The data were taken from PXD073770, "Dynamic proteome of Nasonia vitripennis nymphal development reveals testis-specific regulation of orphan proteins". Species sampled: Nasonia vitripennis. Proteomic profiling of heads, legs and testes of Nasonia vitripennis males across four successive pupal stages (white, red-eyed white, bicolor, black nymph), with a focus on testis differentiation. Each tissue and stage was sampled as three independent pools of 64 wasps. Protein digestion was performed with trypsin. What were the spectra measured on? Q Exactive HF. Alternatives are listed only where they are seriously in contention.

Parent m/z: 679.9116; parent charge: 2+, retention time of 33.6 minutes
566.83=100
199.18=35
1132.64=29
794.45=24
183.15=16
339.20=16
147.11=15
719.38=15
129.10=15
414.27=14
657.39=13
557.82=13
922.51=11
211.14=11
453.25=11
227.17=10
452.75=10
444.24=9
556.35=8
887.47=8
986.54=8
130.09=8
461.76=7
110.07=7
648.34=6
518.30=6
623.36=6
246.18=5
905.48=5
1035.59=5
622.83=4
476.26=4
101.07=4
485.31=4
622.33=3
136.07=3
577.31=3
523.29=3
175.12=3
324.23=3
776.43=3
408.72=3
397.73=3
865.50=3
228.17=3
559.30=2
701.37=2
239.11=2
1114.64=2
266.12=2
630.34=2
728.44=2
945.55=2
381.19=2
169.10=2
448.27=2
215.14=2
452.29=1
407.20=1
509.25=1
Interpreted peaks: 101.07 is immonium Q, 110.07 is immonium H, 129.10 is y1-H2O, 130.09 is y1-NH3, 147.11 is y1, 169.10 is int AP, 183.15 is int IP-CO, 199.18 is a2, 211.14 is int IP, 227.17 is b2, 239.11 is int HT, 246.18 is y2, 266.12 is int QH, 324.23 is b3, 339.20 is int PIQ, 381.19 is int HTAA, 397.73 is y8^2+, 414.27 is y4, 452.29 is int IPIQ, 452.75 is y9-H2O^2+, 453.25 is y9-NH3^2+, 461.76 is y9^2+, 476.26 is int PIQH, 485.31 is y5, 518.30 is y10^2+, 556.35 is y6, 557.82 is y11-H2O^2+, 566.83 is y11^2+, 577.31 is int PIQHT, 623.36 is y12^2+, 648.34 is int PIQHTA, 657.39 is y7, 776.43 is y8-H2O, 794.45 is y8, 905.48 is y9-NH3, 922.51 is y9, 945.55 is b9, 1035.59 is y10, 1114.64 is y11-H2O, 1132.64 is y11
Candidate: IIPIQHTAAPAVK, probability 99%
Formula: C63H107N17O16
Monoisotopic mass: 1357.8082 Da
Mass error: +0.4 ppm
Backbone bonds with an ion: 11 of 12
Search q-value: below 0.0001
From protein: SHSP domain-containing protein (100114572, A0A7M7QS06)
Taxon: Nasonia vitripennis
Precursor neutral mass: 1357.809 Da